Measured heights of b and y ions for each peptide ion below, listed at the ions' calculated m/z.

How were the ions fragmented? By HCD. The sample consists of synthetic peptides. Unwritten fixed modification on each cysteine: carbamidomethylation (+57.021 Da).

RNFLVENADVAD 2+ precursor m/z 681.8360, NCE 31
  pk 134.045 8 = y1
  pk 205.082 30 = y2
  pk 271.151 2 = b2
  pk 304.150 4 = y3
  pk 380.211 2 = b6++
  pk 418.220 3 = b3
  pk 437.233 10 = b7++
  pk 472.751 12 = b8++
  pk 530.265 10 = b9++
  pk 531.304 18 = b4
  pk 579.799 1 = b10++
  pk 630.372 52 = b5
  pk 759.415 23 = b6
  pk 873.458 11 = b7
  pk 944.495 8 = b8
  pk 1059.522 100 = b9
  pk 1158.590 20 = b10

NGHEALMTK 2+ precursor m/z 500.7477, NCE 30
  pk 147.113 50 = y1
  pk 172.072 3 = b2
  pk 248.160 38 = y2
  pk 309.131 20 = b3
  pk 379.201 15 = y3
  pk 415.215 100 = y7++
  pk 438.173 10 = b4
  pk 443.726 35 = y8++
  pk 509.210 17 = b5
  pk 563.322 29 = y5
  pk 622.294 28 = b6
  pk 692.365 44 = y6
  pk 753.335 17 = b7
  pk 829.424 11 = y7
  pk 854.383 5 = b8

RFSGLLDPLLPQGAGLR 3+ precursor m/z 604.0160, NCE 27
  pk 175.119 1 = y1
  pk 345.224 1 = y3
  pk 349.701 50 = y7++
  pk 395.216 4 = b7++
  pk 406.243 7 = y8++
  pk 443.743 31 = b8++
  pk 473.283 8 = y5
  pk 500.285 4 = b9++
  pk 511.311 6 = y10++
  pk 556.827 3 = b10++
  pk 561.314 5 = b5
  pk 601.342 5 = y6
  pk 674.398 5 = b6
  pk 698.394 100 = y7
  pk 710.420 1 = y14++
  pk 789.425 32 = b7
  pk 811.478 10 = y8
  pk 886.478 5 = b8
  pk 924.562 1 = y9
  pk 999.562 34 = b9
  pk 1021.615 3 = y10
  pk 1112.646 15 = b10

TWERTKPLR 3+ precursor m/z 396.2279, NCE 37
  pk 175.119 100 = y1
  pk 193.132 14 = y3++
  pk 288.134 10 = b2
  pk 288.203 20 = y2
  pk 385.256 99 = y3
  pk 385.753 31 = y6++
  pk 450.275 96 = y7++
  pk 513.351 12 = y4
  pk 543.314 87 = y8++
  pk 573.278 4 = b4
  pk 614.398 26 = y5
  pk 802.421 2 = b6

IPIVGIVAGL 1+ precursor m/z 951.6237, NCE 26
  pk 211.144 9 = b2
  pk 260.160 3 = y3
  pk 324.228 11 = b3
  pk 359.229 4 = y4
  pk 423.297 21 = b4
  pk 472.313 2 = y5
  pk 480.318 73 = b5
  pk 529.334 7 = y6
  pk 593.402 98 = b6
  pk 628.403 20 = y7
  pk 692.471 100 = b7
  pk 741.487 2 = y8
  pk 763.508 72 = b8
  pk 820.529 28 = b9
  pk 838.540 11 = y9

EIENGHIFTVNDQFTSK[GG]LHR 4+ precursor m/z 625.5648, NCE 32
  pk 175.119 53 = y1
  pk 243.134 27 = b2
  pk 312.178 53 = y2
  pk 377.720 14 = y5++
  pk 425.262 30 = y3
  pk 428.243 31 = y6++
  pk 501.778 30 = y7++
  pk 565.807 18 = y8++
  pk 623.320 54 = y9++
  pk 667.400 23 = y4
  pk 672.013 17 = y16+++
  pk 680.342 100 = y10++
  pk 710.028 18 = y17+++
  pk 729.876 24 = y11++
  pk 753.042 30 = y18+++
  pk 754.432 77 = y5
  pk 780.400 36 = y12++
  pk 853.934 54 = y13++
  pk 855.480 97 = y6
  pk 910.476 40 = y14++
  pk 1002.548 62 = y7
  pk 1130.607 13 = y8
  pk 1245.633 10 = y9
  pk 1359.676 14 = y10

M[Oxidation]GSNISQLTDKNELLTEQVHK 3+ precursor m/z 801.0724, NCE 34
  pk 147.113 30 = y1
  pk 205.064 100 = b2
  pk 284.172 100 = y2
  pk 292.096 18 = b3
  pk 383.240 28 = y3
  pk 406.139 32 = b4
  pk 511.299 23 = y4
  pk 519.223 34 = b5
  pk 640.341 29 = y5
  pk 669.872 10 = y11++
  pk 717.830 7 = b13++
  pk 727.386 10 = y12++
  pk 741.389 71 = y6
  pk 854.473 76 = y7
  pk 941.997 53 = y16++
  pk 967.557 37 = y8
  pk 998.539 8 = y17++
  pk 1055.561 17 = y18++
  pk 1096.600 21 = y9
  pk 1099.077 8 = y19++
  pk 1127.587 10 = y20++
  pk 1210.643 37 = y10
  pk 1338.738 9 = y11
  pk 1453.765 10 = y12
  pk 1554.812 12 = y13

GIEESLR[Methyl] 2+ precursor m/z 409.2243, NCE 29
  pk 171.113 21 = b2
  pk 189.135 17 = y1
  pk 300.155 2 = b3
  pk 302.219 6 = y2
  pk 389.251 29 = y3
  pk 518.293 32 = y4
  pk 629.314 15 = b6
  pk 647.336 100 = y5

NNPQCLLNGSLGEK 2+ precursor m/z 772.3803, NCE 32
  pk 147.113 8 = y1
  pk 229.093 19 = b2
  pk 276.155 3 = y2
  pk 326.146 5 = b3
  pk 333.177 17 = y3
  pk 446.261 8 = y4
  pk 454.204 4 = b4
  pk 533.293 5 = y5
  pk 590.314 22 = y6
  pk 609.811 4 = y11++
  pk 658.337 100 = y12++
  pk 704.357 37 = y7
  pk 727.319 1 = b6
  pk 817.441 41 = y8
  pk 930.525 26 = y9
  pk 1090.556 54 = y10
  pk 1218.615 11 = y11
  pk 1315.667 33 = y12

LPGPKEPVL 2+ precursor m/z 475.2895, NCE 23
  pk 132.102 41 = y1
  pk 211.144 11 = b2
  pk 231.170 3 = y2
  pk 268.166 2 = b3
  pk 328.223 5 = y3
  pk 360.208 31 = b7++
  pk 370.221 3 = y7++
  pk 409.742 65 = b8++
  pk 418.747 100 = y8++
  pk 457.266 1 = y4
  pk 493.313 2 = b5
  pk 622.356 8 = b6
  pk 682.413 5 = y6
  pk 719.409 10 = b7
  pk 739.435 25 = y7
  pk 818.477 60 = b8
  pk 836.488 12 = y8

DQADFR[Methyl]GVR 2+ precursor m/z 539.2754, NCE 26
  pk 175.119 7 = y1
  pk 244.093 6 = b2
  pk 315.130 1 = b3
  pk 324.701 56 = y5++
  pk 331.209 3 = y3
  pk 382.214 2 = y6++
  pk 417.733 2 = y7++
  pk 430.157 1 = b4
  pk 481.762 100 = y8++
  pk 648.394 1 = y5
  pk 747.342 1 = b6
  pk 903.432 5 = b8

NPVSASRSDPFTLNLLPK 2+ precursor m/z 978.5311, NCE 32
  pk 147.113 21 = y1
  pk 244.166 100 = y2
  pk 311.171 20 = b3
  pk 357.250 11 = y3
  pk 506.246 8 = b10++
  pk 556.273 4 = b6
  pk 579.781 8 = b11++
  pk 630.304 33 = b12++
  pk 686.846 20 = b13++
  pk 712.374 6 = b7
  pk 743.868 38 = b14++
  pk 800.410 35 = b15++
  pk 914.433 65 = b9
  pk 1042.630 10 = y9
  pk 1158.554 12 = b11
  pk 1259.601 13 = b12
  pk 1372.686 10 = b13
  pk 1486.729 14 = b14
  pk 1599.812 13 = b15
  pk 1712.897 46 = b16

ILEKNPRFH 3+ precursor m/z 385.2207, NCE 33
  pk 156.077 34 = y1
  pk 227.175 3 = b2
  pk 278.653 4 = y4++
  pk 303.145 8 = y2
  pk 335.675 3 = y5++
  pk 399.722 21 = y6++
  pk 459.246 5 = y3
  pk 464.243 10 = y7++
  pk 520.785 11 = y8++
  pk 556.299 100 = y4
  pk 670.342 78 = y5
  pk 798.437 31 = y6
  pk 927.480 9 = y7